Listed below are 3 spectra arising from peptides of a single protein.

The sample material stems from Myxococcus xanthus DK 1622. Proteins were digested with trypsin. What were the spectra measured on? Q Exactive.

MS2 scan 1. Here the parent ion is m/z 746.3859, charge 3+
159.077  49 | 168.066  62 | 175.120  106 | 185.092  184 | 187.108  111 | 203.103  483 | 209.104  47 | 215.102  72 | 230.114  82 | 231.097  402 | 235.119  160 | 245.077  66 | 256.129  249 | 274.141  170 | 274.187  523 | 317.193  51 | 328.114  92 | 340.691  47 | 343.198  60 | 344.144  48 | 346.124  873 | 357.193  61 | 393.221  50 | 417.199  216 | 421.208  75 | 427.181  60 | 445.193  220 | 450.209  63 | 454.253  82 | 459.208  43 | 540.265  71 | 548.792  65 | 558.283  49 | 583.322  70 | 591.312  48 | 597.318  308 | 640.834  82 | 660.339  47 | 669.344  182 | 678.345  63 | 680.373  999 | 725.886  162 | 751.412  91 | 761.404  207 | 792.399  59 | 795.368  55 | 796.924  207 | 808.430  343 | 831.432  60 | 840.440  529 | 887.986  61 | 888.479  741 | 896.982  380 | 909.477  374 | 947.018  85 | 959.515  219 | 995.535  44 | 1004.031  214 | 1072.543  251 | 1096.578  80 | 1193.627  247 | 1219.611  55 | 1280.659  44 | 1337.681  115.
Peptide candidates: {"TEDVLSAALGSPHAPLSHHAAR": "confident"}
Identified fragments:
* 346.124 = b(3)
* 888.479 = y(8)
* 840.440 = y(17)^2+
* 203.103 = a(2)
* 231.097 = b(2)
* 896.982 = y(18)^2+
* 597.318 = y(11)^2+
* 1193.627 = y(11)
* 445.193 = b(4)
* 959.515 = y(9)
* 417.199 = a(4)
* 1004.031 = y(20)^2+
* 761.404 = y(15)^2+
* 796.924 = y(16)^2+
* 185.092 = int SP
* 669.344 = y(13)^2+
* 725.886 = y(14)^2+
* 235.119 = int PH
* 1337.681 = y(13)
* 187.108 = int DV-CO
* 175.120 = y(1)
* 328.114 = b(3)-H2O
* 454.253 = y(4)
* 640.834 = y(12)^2+
* 230.114 = int SAA
* 1096.578 = y(10)
* 215.102 = int DV
* 540.265 = b(5)-H2O
* 245.077 = int ED
* 548.792 = y(10)^2+
* 678.345 = y(6)
* 343.198 = int LSAA
* 831.432 = y(17)-H2O^2+
* 427.181 = b(4)-H2O
* 317.193 = y(3)
* 159.077 = int SA
* 591.312 = y(5)
* 344.144 = int EDV
* 209.104 = int HA
* 660.339 = y(6)-H2O
* 1280.659 = y(12)
Likely also present: TTAFYTGAPPPDVR [z=2] - b(3) 274.141, y(2) 274.187, b(4) 421.208, y(5) 583.322, y(6) 680.373, y(7) 751.412, y(8) 808.430, y(9) 909.477, y(10) 1072.543, y(11) 1219.611

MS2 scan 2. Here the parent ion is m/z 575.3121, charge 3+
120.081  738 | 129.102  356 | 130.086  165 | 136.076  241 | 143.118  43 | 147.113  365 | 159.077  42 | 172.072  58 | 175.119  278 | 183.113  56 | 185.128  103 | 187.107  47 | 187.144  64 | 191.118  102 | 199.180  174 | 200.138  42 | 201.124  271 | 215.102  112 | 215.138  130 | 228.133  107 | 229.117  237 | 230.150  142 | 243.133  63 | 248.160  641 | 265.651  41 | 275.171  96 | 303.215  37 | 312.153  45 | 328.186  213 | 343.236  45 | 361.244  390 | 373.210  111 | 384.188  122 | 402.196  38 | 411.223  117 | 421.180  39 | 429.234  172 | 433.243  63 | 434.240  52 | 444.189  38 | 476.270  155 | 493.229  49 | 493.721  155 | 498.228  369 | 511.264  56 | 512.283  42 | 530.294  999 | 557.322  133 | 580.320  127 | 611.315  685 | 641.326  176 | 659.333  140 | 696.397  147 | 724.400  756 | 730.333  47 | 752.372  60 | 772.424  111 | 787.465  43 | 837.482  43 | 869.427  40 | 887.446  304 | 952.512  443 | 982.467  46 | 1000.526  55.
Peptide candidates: {"REPDLLLDLEPGTGAK": "confident"}
Identified fragments:
* 530.294 = y(6)
* 724.400 = b(6)
* 611.315 = b(5)
* 952.512 = b(8)
* 498.228 = b(4)
* 147.113 = y(1)
* 129.102 = y(1)-H2O
* 887.446 = y(9)
* 201.124 = y(2)-NH3
* 229.117 = int DL
* 641.326 = y(7)-H2O
* 130.086 = y(1)-NH3
* 659.333 = y(7)
* 215.138 = int LE-CO
* 384.188 = int PGTGA
* 772.424 = y(8)
* 275.171 = y(3)
* 243.133 = int LE
* 433.243 = y(5)
* 1000.526 = y(10)
* 837.482 = b(7)
* 159.077 = int GT
* 512.283 = y(6)-H2O
* 200.138 = y(2)-H2O
* 265.651 = y(6)^2+
* 869.427 = y(9)-H2O

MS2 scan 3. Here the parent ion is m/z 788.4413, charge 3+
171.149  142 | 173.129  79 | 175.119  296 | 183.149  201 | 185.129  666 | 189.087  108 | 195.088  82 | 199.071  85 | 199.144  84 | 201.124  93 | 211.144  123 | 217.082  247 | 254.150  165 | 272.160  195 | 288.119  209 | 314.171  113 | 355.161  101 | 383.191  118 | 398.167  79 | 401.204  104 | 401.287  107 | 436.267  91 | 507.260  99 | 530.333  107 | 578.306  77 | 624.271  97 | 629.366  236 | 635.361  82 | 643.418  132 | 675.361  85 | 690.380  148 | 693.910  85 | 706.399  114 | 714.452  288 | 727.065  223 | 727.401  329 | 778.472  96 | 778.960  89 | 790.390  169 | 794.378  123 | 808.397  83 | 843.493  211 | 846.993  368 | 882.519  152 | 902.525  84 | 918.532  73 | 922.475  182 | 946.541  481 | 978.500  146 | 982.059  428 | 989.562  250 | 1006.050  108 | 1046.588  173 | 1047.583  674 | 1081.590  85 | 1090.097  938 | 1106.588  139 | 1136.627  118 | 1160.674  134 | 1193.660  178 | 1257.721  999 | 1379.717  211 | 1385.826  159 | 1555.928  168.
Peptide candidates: {"ALSEAGAAHGLKPLGFEALELLR": "confident"}
Identified fragments:
* 1257.721 = y(11)
* 1090.097 = y(21)^2+
* 1047.583 = y(9)
* 185.129 = b(2)
* 946.541 = y(18)^2+
* 982.059 = y(19)^2+
* 846.993 = y(15)^2+
* 727.401 = y(21)^3+ iso1
* 175.119 = y(1)
* 714.452 = y(6)
* 217.082 = int SE
* 629.366 = y(11)^2+
* 727.065 = y(21)^3+
* 843.493 = y(7)
* 288.119 = int SEA
* 183.149 = int PL-CO
* 272.160 = b(3)
* 1046.588 = y(20)^2+
* 790.390 = b(9)-H2O
* 1555.928 = y(14)
* 254.150 = b(3)-H2O
* 1385.826 = y(12)
* 882.519 = y(16)^2+
* 978.500 = b(11)
* 1106.588 = b(12)
* 1160.674 = y(10)
* 643.418 = y(5)
* 211.144 = int PL
* 383.191 = b(4)-H2O
* 314.171 = int EAL
* 189.087 = int SE-CO
* 401.287 = y(3)
* 530.333 = y(4)
* 401.204 = b(4)
* 778.472 = y(14)^2+
* 201.124 = int LS
* 436.267 = int HGLK
* 199.071 = int SE-H2O
* 1081.590 = y(21)-NH3^2+
* 808.397 = b(9)
* 195.088 = int HG
* 173.129 = int LS-CO

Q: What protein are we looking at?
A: Glycine cleavage system T protein (gcvT, Q1CYQ7).

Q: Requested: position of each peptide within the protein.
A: REPDLLLDLEPGTGAK (102-117), TEDVLSAALGSPHAPLSHHAAR (150-171), ALSEAGAAHGLKPLGFEALELLR (208-230).

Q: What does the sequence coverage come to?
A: Coverage 17% (61/356 residues).